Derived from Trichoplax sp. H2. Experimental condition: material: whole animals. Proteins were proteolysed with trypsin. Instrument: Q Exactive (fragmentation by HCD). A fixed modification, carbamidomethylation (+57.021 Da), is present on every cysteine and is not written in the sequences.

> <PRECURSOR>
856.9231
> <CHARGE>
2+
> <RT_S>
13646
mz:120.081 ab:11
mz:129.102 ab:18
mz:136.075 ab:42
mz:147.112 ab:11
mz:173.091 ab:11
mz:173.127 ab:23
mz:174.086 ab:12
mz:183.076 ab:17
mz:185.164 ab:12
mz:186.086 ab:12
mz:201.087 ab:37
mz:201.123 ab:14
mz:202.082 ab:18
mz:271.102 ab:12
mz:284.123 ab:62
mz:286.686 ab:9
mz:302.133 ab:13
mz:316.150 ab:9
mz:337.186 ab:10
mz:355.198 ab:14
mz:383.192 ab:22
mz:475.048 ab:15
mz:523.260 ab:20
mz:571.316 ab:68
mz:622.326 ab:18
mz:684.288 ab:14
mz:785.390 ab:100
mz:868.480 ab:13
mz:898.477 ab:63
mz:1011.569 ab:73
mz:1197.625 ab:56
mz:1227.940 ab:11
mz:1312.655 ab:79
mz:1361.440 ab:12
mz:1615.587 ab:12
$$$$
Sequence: EATVDGELIYVNYAR
Chance of being right: 0.90
Chemical formula: C76H117N19O26
Calculated mass: 1711.8417 Da
Explained intensity: 71%
Protein: glutamate carboxypeptidase II (TRIADDRAFT_64334, B3SAI0)
Location: 97-111
Measured neutral mass: 1711.832 Da
Stretches of unproven order: E1-A2, G6-E7, N12-R15
Peaks accounted for: 785.390 (y6); 1312.655 (y11); 1011.569 (y8); 898.477 (y7); 284.123 (b3-H2O); 1197.625 (y10); 136.075 (Y immonium); 201.087 (b2); 173.127 (internal TV-CO); 383.192 (b4-H2O); 523.260 (y4); 622.326 (y5); 183.076 (b2-H2O); 684.288 (b7-H2O); 201.123 (internal TV); 302.133 (b3); 173.091 (a2); 316.150 (internal TVD)